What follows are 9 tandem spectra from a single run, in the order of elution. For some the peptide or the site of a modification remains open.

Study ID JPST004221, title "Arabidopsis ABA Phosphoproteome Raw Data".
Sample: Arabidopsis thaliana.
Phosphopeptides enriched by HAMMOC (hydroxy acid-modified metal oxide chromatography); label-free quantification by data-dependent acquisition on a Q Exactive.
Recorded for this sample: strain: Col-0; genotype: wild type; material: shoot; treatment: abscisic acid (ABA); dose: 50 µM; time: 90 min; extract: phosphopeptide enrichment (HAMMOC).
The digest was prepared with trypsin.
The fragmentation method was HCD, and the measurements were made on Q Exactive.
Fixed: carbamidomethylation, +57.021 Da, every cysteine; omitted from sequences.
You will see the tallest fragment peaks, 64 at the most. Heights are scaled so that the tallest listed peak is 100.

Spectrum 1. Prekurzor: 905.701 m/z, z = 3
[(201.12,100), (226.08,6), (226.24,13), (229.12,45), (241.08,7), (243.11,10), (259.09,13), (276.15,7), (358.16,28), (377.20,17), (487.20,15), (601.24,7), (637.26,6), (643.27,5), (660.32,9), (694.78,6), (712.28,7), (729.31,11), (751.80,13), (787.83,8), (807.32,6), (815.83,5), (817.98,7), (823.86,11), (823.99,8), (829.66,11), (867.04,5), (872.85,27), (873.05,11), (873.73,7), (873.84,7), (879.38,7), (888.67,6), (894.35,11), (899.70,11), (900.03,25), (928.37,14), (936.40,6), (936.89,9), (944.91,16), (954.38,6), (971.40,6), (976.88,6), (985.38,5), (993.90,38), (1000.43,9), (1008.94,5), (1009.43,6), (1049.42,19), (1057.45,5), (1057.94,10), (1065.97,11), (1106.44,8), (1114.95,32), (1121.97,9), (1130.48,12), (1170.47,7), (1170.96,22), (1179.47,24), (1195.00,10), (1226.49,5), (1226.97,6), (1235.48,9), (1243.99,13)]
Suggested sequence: DLEENQNQNQNDEEEKDS[Phospho]VTEK - 98%
Precursor neutral mass: 2714.081 Da
Assignments: [(201.12, "a2"), (229.12, "b2"), (241.08, "internal-EE-H2O"), (243.11, "internal-NQ"), (259.09, "internal-EE"), (276.15, "y2"), (358.16, "b3"), (377.20, "y3"), (487.20, "b4"), (601.24, "b5"), (637.26, "y10++"), (643.27, "y5"), (660.32, "y6-H3PO4"), (694.78, "y11++"), (712.28, "b6-NH3"), (729.31, "b6"), (751.80, "y12++"), (807.32, "y13-NH3++"), (815.83, "y13++"), (823.86, "y14-H3PO4++"), (829.66, "y20+++"), (872.85, "y14++"), (873.05, "precursor-H3PO4+++"), (899.70, "precursor-H2O+++"), (900.03, "precursor-NH3+++"), (928.37, "y15-NH3++"), (944.91, "y16-H3PO4++"), (954.38, "b8-NH3"), (971.40, "b8"), (985.38, "y16-NH3++"), (993.90, "y16++"), (1008.94, "y17-H3PO4++"), (1049.42, "y17-NH3++"), (1057.94, "y17++"), (1065.97, "y18-H3PO4++"), (1106.44, "y18-NH3++"), (1114.95, "y18++"), (1130.48, "y19-H3PO4++"), (1170.47, "y19-H2O++"), (1170.96, "y19-NH3++"), (1179.47, "y19++"), (1195.00, "y20-H3PO4++"), (1235.48, "y20-NH3++"), (1243.99, "y20++")]

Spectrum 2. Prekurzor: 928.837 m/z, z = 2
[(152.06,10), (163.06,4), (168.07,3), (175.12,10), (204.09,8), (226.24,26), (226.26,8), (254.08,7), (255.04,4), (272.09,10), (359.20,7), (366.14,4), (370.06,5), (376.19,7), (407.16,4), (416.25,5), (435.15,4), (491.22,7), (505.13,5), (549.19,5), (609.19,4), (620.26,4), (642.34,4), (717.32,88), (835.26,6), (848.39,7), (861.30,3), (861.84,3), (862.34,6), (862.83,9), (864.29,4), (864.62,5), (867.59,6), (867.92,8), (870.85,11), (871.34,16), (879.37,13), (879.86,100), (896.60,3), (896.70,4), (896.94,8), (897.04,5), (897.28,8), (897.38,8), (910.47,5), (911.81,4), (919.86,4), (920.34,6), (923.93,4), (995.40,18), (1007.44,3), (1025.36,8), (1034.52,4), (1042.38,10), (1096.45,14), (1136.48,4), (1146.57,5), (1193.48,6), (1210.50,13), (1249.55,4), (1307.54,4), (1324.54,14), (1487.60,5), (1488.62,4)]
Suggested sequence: SS[Phospho]DYNNTDYPEDNSR - 50%; S[Phospho]SDYNNTDYPEDNSR - 45%
Precursor neutral mass: 1855.659 Da
Assignments (top candidate): [(175.12, "y1"), (255.04, "b2"), (272.09, "b3-H3PO4"), (370.06, "b3"), (376.19, "y3"), (435.15, "b4-H3PO4"), (491.22, "y4"), (549.19, "b5-H3PO4"), (620.26, "y5"), (717.32, "y6"), (995.40, "y8"), (1042.38, "b9-H3PO4"), (1096.45, "y9"), (1210.50, "y10"), (1324.54, "y11"), (1487.60, "y12")]

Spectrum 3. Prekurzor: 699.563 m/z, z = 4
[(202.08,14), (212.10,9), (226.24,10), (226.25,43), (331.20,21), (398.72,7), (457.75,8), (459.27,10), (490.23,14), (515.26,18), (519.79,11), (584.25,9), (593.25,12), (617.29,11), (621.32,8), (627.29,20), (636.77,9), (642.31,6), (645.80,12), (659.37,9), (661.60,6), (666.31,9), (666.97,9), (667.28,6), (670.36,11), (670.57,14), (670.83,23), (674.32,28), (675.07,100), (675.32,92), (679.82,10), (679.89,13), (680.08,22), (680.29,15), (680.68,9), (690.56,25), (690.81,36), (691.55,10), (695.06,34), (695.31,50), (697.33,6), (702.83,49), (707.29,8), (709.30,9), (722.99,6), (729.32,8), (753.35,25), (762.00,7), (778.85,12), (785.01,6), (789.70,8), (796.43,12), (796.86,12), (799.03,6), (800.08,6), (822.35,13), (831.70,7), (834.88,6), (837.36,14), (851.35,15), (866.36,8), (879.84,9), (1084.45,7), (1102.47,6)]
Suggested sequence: ASTESHETTGTTSTGGGGGFM[Oxidation]VVHGGGGSR - 90%
Precursor neutral mass: 2794.223 Da
Assignments: [(202.08, "internal-GGS"), (490.23, "y6"), (593.25, "b12-H2O++"), (617.29, "y13++"), (627.29, "y7"), (636.77, "b13-H2O++"), (642.31, "y15-CH4SO++"), (645.80, "y14++"), (670.83, "y16-CH4SO++"), (674.32, "y15++"), (695.06, "precursor-H2O++++"), (695.31, "precursor-NH3++++"), (702.83, "y16++"), (753.35, "y17++"), (796.86, "y18++"), (1084.45, "b11-H2O"), (1102.47, "b11")]

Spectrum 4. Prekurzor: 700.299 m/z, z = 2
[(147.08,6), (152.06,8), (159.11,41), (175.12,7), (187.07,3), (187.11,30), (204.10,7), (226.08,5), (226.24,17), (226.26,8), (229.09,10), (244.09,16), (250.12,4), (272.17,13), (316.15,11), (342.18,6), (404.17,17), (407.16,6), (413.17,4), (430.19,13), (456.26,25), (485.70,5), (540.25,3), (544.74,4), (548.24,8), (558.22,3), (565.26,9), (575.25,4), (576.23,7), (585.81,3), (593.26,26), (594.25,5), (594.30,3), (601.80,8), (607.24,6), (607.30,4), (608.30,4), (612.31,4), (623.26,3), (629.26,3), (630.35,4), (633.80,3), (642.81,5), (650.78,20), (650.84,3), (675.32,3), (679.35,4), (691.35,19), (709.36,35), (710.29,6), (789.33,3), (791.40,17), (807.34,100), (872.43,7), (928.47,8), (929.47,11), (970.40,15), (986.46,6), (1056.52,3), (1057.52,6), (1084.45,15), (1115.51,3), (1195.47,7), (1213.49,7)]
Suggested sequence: SVENYPSS[Phospho]PSPR - 95%
Precursor neutral mass: 1398.583 Da
Assignments: [(159.11, "a2"), (175.12, "y1"), (187.11, "b2"), (226.08, "internal-EN-H2O"), (244.09, "internal-EN"), (272.17, "y2"), (316.15, "b3"), (342.18, "y3-NH3"), (404.17, "y7++"), (407.16, "internal-ENY"), (413.17, "b4-NH3"), (430.19, "b4"), (456.26, "y4"), (485.70, "y8++"), (565.26, "a5"), (575.25, "b5-H2O"), (576.23, "b5-NH3"), (593.26, "b5"), (607.24, "y10++"), (612.31, "y6-H3PO4"), (623.26, "y5"), (709.36, "y7-H3PO4"), (710.29, "y6"), (789.33, "y7-H2O"), (807.34, "y7"), (872.43, "y8-H3PO4"), (970.40, "y8"), (986.46, "y9-H3PO4"), (1084.45, "y9"), (1115.51, "y10-H3PO4"), (1195.47, "y10-H2O"), (1213.49, "y10")]

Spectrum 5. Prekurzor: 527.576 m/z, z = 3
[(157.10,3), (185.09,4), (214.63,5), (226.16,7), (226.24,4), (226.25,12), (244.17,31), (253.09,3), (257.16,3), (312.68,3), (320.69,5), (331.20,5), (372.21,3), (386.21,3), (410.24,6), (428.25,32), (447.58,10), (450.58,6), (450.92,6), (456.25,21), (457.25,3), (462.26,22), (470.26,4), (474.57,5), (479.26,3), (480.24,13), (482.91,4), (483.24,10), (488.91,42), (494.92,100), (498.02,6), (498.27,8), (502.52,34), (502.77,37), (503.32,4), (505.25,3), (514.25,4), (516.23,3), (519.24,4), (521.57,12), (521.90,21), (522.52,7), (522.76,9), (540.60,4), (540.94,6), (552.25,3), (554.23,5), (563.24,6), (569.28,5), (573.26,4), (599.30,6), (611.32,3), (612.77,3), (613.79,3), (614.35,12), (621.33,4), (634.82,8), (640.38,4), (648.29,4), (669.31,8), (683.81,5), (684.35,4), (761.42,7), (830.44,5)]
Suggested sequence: KQS[Phospho]KTS[Phospho]FSVPSPK - 75%; KQS[Phospho]KT[Phospho]SFSVPSPK - 15%; KQSKT[Phospho]S[Phospho]FSVPSPK - 5%
Precursor neutral mass: 1579.706 Da
Assignments (top candidate): [(157.10, "y3-H2O++"), (214.63, "y4++"), (226.16, "y2-H2O"), (244.17, "y2"), (257.16, "b2"), (331.20, "y3"), (410.24, "y4-H2O"), (428.25, "y4"), (494.92, "precursor-H3PO4+++"), (521.57, "precursor-H2O+++"), (521.90, "precursor-NH3+++"), (552.25, "b4"), (613.79, "y11-H3PO4++"), (614.35, "y6"), (761.42, "y7"), (830.44, "y8-H3PO4")]

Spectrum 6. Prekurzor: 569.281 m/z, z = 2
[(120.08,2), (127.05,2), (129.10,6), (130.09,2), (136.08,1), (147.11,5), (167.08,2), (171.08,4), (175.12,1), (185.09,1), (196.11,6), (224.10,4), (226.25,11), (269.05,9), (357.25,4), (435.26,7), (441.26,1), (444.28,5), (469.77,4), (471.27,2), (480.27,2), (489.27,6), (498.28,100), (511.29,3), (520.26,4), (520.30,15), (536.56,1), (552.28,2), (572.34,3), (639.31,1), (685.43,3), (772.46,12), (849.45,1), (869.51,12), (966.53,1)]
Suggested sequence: TS[Phospho]PSLQSPLK - 98%
Precursor neutral mass: 1136.547 Da
Assignments: [(129.10, "y1-H2O"), (130.09, "y1-NH3"), (147.11, "y1"), (171.08, "b2-H3PO4"), (269.05, "b2"), (357.25, "y3"), (435.26, "y8++"), (444.28, "y4"), (469.77, "y9-H3PO4++"), (520.30, "precursor-H3PO4++"), (572.34, "y5"), (685.43, "y6"), (772.46, "y7"), (869.51, "y8")]

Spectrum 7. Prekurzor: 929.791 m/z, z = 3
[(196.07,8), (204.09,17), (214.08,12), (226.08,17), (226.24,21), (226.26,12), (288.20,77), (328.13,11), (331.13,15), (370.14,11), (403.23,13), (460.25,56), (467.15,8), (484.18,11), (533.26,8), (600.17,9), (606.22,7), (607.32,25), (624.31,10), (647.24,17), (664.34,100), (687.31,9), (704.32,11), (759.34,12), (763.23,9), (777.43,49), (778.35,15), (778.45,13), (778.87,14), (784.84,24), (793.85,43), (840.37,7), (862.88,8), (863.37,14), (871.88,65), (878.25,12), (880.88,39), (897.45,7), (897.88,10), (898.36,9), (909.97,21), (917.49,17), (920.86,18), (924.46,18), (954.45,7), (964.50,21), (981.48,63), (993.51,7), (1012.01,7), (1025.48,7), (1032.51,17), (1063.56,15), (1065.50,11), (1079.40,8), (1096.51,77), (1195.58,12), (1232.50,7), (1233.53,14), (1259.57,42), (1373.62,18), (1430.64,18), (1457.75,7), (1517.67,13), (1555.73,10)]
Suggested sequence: GHQM[Oxidation]QVTGVAIDNEDIVSSSVDQTLK - 60%
Precursor neutral mass: 2786.351 Da
Assignments: [(954.45, "b9"), (964.50, "y9"), (1025.48, "b10"), (1063.56, "y10")]

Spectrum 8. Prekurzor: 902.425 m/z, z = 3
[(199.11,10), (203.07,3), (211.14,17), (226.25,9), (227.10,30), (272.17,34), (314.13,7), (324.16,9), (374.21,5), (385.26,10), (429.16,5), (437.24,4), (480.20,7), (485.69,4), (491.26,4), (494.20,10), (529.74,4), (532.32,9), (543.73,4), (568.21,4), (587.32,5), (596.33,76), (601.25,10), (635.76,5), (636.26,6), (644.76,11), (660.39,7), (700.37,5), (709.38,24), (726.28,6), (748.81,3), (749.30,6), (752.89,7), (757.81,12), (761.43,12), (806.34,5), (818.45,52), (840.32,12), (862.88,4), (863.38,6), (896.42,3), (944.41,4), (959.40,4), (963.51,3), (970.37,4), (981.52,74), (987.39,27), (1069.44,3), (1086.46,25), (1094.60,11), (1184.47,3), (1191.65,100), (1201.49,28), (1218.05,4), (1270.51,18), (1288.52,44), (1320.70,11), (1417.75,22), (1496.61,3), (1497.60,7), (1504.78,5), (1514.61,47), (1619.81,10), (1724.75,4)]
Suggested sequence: NDNSHGTNFVDSPEPIYGTQFLPR - 99%
Precursor neutral mass: 2704.253 Da
Assignments: [(199.11, "internal-PE-CO"), (203.07, "internal-DS"), (211.14, "internal-PI"), (227.10, "internal-PE"), (272.17, "y2"), (314.13, "internal-SPE"), (324.16, "internal-PEP"), (374.21, "internal-PIY"), (385.26, "y3"), (429.16, "internal-DSPE"), (437.24, "internal-PEPI"), (485.69, "b9-NH3++"), (491.26, "y8++"), (494.20, "b9++"), (532.32, "y4"), (543.73, "b10++"), (568.21, "b5"), (587.32, "y10-H2O++"), (596.33, "y10++"), (601.25, "b11++"), (635.76, "b12-H2O++"), (636.26, "b12-NH3++"), (644.76, "b12++"), (660.39, "y5"), (700.37, "y12-H2O++"), (709.38, "y12++"), (726.28, "b7"), (748.81, "b14-H2O++"), (749.30, "b14-NH3++"), (752.89, "y13++"), (757.81, "b14++"), (761.43, "y6"), (806.34, "b15++"), (818.45, "y7"), (840.32, "b8"), (862.88, "b16++"), (863.38, "b16++ iso1"), (896.42, "precursor-H2O+++"), (944.41, "b17++"), (959.40, "a9"), (963.51, "y8-H2O"), (970.37, "b9-NH3"), (981.52, "y8"), (987.39, "b9"), (1069.44, "b10-NH3"), (1086.46, "b10"), (1094.60, "y9"), (1184.47, "b11-NH3"), (1191.65, "y10"), (1201.49, "b11"), (1270.51, "b12-H2O"), (1288.52, "b12"), (1320.70, "y11"), (1417.75, "y12"), (1496.61, "b14-H2O"), (1497.60, "b14-NH3"), (1504.78, "y13"), (1514.61, "b14"), (1619.81, "y14"), (1724.75, "b16")]

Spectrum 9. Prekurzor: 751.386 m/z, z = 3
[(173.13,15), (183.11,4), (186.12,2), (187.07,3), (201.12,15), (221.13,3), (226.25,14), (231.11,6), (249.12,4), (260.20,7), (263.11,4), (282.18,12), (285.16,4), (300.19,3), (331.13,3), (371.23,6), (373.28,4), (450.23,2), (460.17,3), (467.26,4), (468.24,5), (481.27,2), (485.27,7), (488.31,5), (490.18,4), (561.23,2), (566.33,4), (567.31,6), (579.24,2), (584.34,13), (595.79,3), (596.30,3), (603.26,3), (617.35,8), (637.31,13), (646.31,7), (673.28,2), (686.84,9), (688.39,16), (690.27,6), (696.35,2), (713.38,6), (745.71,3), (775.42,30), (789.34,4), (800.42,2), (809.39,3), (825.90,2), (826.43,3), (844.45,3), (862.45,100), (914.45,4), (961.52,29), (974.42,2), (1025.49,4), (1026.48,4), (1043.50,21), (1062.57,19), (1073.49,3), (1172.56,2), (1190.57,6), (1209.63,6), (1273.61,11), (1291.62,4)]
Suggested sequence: VTVANVESGGEFTVSSAEDILK - 99%
Precursor neutral mass: 2251.136 Da
Assignments: [(173.13, "a2"), (183.11, "b2-H2O"), (187.07, "internal-GE"), (201.12, "b2"), (221.13, "internal-FT-CO"), (231.11, "internal-FT-H2O"), (249.12, "internal-FT"), (260.20, "y2"), (282.18, "b3-H2O"), (285.16, "internal-VAN"), (300.19, "b3"), (331.13, "internal-ESGG"), (371.23, "b4"), (373.28, "y3"), (467.26, "b5-H2O"), (468.24, "b5-NH3"), (481.27, "y9++"), (485.27, "b5"), (488.31, "y4"), (566.33, "b6-H2O"), (567.31, "b6-NH3"), (584.34, "b6"), (617.35, "y5"), (688.39, "y6"), (696.35, "b7-NH3"), (713.38, "b7"), (745.71, "precursor-NH3+++"), (775.42, "y7"), (800.42, "b8"), (825.90, "y16-H2O++"), (844.45, "y8-H2O"), (862.45, "y8"), (914.45, "b10"), (961.52, "y9"), (1025.49, "b11-H2O"), (1026.48, "b11-NH3"), (1043.50, "b11"), (1062.57, "y10"), (1172.56, "b12-H2O"), (1190.57, "b12"), (1209.63, "y11"), (1273.61, "b13-H2O"), (1291.62, "b13")]